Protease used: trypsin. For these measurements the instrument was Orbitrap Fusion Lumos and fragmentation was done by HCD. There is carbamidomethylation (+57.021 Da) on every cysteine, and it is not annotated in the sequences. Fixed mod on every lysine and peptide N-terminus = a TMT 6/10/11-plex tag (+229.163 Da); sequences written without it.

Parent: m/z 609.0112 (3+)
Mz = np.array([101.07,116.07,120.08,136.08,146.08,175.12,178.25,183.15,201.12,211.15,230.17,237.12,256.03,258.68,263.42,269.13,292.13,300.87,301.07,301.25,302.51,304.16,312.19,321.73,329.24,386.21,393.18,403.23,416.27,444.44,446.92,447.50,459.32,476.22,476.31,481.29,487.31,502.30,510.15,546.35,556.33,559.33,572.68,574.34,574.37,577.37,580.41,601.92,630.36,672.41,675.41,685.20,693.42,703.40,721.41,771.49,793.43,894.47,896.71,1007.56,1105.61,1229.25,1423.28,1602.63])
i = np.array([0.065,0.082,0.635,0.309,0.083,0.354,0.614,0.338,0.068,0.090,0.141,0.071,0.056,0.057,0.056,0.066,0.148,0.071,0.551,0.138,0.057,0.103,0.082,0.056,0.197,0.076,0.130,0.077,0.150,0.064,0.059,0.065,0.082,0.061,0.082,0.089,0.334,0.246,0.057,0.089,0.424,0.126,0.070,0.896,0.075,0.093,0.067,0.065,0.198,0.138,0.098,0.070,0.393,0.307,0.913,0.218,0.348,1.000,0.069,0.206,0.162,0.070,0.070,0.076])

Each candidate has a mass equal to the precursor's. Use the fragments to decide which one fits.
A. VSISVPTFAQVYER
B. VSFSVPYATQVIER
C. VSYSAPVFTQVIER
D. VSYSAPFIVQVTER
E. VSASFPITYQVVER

VSASFPITYQVVER (E).

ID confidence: 99%
Ion assignments: 175.12 y1, 304.16 y2, 403.23 y3, 502.30 y4, 630.36 y5, 793.43 y6, 894.47 y7, 1007.56 y8, 329.24 b1, 416.27 b2, 487.31 b3, 574.34 b4, 721.41 b5, 386.21 y3-NH3, 556.33 b4-H2O, 703.40 b5-H2O, 301.25 a1, 459.32 a3, 546.35 a4, 693.42 a5, 183.15 internal-PI-CO, 211.15 internal-PI, 292.13 internal-YQ, 312.19 internal-PIT, 393.18 internal-TYQ, 101.07 immonium Q, 120.08 immonium F, 136.08 immonium Y, 230.17 whole tag